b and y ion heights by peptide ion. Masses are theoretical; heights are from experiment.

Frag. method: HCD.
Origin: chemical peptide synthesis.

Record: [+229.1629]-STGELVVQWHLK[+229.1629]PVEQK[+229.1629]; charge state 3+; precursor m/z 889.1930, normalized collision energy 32
829.498 = 100 = y5
919.040 = 100 = b12++
1043.593 = 50 = b8
1186.756 = 25 = y6

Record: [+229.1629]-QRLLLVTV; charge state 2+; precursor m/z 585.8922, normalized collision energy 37
118.086 = 9 = y1
219.134 = 58 = y2
318.202 = 3 = y3
358.229 = 11 = b1
370.753 = 41 = b4++
427.295 = 100 = b5++
476.829 = 88 = b6++
514.330 = 8 = b2
527.353 = 52 = b7++
627.414 = 3 = b3
740.498 = 16 = b4
813.556 = 5 = y7
853.582 = 39 = b5
952.651 = 22 = b6

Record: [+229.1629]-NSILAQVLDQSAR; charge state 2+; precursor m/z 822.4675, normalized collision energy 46
175.119 = 72 = y1
246.156 = 11 = y2
333.188 = 12 = y3
344.213 = 56 = b1
431.245 = 100 = b2
461.247 = 94 = y4
544.329 = 68 = b3
576.274 = 9 = y5
657.413 = 63 = b4
689.358 = 6 = y6
728.450 = 37 = b5
788.426 = 5 = y7
856.509 = 28 = b6
916.485 = 3 = y8
955.577 = 4 = b7
987.522 = 8 = y9
1100.606 = 6 = y10
1183.688 = 1 = b9
1213.690 = 2 = y11
1300.722 = 3 = y12